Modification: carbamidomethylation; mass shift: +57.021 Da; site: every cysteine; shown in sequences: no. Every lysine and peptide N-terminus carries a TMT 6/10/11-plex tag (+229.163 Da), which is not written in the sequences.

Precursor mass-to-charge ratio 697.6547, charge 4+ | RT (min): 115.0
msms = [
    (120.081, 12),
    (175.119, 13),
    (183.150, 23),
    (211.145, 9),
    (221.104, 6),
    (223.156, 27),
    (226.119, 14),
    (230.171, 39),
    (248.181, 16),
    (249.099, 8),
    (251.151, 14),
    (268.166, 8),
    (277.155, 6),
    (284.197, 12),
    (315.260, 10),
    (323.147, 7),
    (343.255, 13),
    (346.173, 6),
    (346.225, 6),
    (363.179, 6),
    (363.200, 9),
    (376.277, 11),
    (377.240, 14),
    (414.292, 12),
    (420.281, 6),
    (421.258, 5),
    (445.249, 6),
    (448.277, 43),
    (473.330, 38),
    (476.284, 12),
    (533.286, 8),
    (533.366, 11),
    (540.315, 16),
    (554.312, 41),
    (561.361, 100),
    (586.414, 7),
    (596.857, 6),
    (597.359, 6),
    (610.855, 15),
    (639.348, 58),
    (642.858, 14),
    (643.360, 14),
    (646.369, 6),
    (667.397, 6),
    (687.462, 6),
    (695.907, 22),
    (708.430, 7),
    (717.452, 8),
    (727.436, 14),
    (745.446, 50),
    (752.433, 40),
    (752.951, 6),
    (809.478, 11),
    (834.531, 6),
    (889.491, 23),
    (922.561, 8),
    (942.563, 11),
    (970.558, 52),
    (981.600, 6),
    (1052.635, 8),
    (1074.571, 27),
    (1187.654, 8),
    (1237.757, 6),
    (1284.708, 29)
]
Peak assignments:
  175.12 y1
  363.20 y3
  476.28 y4
  639.35 y5
  752.43 y6
  889.49 y7
  445.25 y7^2
  1074.57 y9
  1187.65 y10
  1284.71 y11
  642.86 y11^2
  377.24 b1
  448.28 b2
  561.36 b3
  745.45 b5
  970.56 b7
  554.31 b8^2
  610.86 b9^2
  667.40 b10^2
  695.91 b11^2
  346.17 y3-17
  727.44 b5-18
  420.28 a2
  533.37 a3
  717.45 a5
  942.56 a7
  183.15 internal LP-28
  211.15 internal LP
  223.16 internal HI-28
  226.12 internal PQ
  251.15 internal HI
  268.17 internal GLP
  277.16 internal IY
  284.20 internal ILG
  323.15 internal GQH
  363.18 internal PQH
  421.26 internal HILG
  533.29 internal PIGQH
  646.37 internal PQHILG
  120.08 imm F
  230.17 intact tag
  643.36 y11^2+i
Rank 1: FALPSPQHILGLPIGQHIYLSTR
P(correct): 99%
Other candidates: none
PTMs: only the fixed ones
Elemental formula: C128[13C]4H208N33[15N]O32
Precursor mass error: +3.5 ppm
Intensity explained: 79%
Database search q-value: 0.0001
Protein: NADH-cytochrome b5 reductase 3 (Cyb5r3, Q9DCN2)
Location: 62-84
Protein's organism: Mus musculus
Measured neutral mass: 2786.590 Da
Stretches of unproven order: P4-S5, P6-Q7, G15-Q16, S21-T22

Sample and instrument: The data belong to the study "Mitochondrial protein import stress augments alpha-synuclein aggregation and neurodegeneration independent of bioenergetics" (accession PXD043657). Taxon: Mus musculus. Triton X-100 insoluble spinal cord fraction, EasyPep trypsin/Lys-C digestion, TMT labelling, pooled, high-pH reversed-phase fractionation into 8 fractions, 135 min nanoLC gradient, Orbitrap Fusion Lumos, MS2 at 50k resolution. Experimental condition: material: spinal cord, Triton X-100 insoluble fraction; extract: 0.5% Triton X-100 insoluble fraction. enzyme=trypsin. Instrument used: Orbitrap Fusion Lumos.